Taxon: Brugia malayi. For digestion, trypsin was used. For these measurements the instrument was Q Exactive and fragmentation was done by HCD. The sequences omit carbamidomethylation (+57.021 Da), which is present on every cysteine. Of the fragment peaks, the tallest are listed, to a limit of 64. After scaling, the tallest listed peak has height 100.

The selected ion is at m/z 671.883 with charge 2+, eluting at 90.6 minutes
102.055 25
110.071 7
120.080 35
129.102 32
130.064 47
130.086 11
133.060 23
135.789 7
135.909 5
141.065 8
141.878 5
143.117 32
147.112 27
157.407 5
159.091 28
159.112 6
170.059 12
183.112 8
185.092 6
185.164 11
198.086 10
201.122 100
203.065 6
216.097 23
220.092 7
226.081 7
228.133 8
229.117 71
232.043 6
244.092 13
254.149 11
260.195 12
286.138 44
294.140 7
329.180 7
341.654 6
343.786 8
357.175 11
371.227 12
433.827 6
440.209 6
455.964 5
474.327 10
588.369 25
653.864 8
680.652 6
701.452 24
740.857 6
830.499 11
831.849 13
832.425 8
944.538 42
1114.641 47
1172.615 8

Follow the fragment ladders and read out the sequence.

The precursor has m/z 671.883 and charge 2+, which gives a neutral mass of 1341.751 Da.

The y series goes from the C-terminus, and its starting value is water plus a proton (19.018):
y1 147.112: +128.094 = K
y2 260.195: +113.083 = L/I
y4 474.327: +214.132 = a gap that fits L/I + T (order open)
y5 588.369: +114.042 = N
y6 701.452: +113.083 = L/I
y7 830.499: +129.047 = E
y8 944.538: +114.039 = N
y10 1114.641: +170.103 = a gap that fits A + V, or G + L/I (order open)
From the final y ion to the whole peptide (MH+): 228.12 = a gap that fits D + L/I, or E + V (order open)

b ladder, read from the N-terminal end, beginning with a proton (1.007):
b2 229.117: +228.110 = a gap that fits D + L/I, or E + V, or M + P (order open)
b3 286.138: +57.021 = G

From b 286.138, y 944.538 and the neutral mass: 113.09 = L/I

These steps get as far as [gap 228.110]GLNELN[gap 214.132]LK, leaving the gaps open. I and L are not distinguished.

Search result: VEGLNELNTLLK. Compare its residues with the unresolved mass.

- VE: calculated 228.111, observed 228.110
- TL: calculated 214.132, observed 214.132
Calculated mass 1341.750 Da; observed 1341.751 Da.

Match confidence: 99%
Assignments: 102.055 imm E, 129.102 y1-H2O, 130.086 y1-NH3, 147.112 y1, 198.086 int. NT-H2O, 201.122 a2, 216.097 int. NT, 226.081 int. NE-H2O, 228.133 int. LN, 229.117 b2, 244.092 int. NE, 260.195 y2, 286.138 b3, 329.180 int. LNT, 357.175 int. LNE, 474.327 y4, 588.369 y5, 701.452 y6, 830.499 y7, 944.538 y8, 1114.641 y10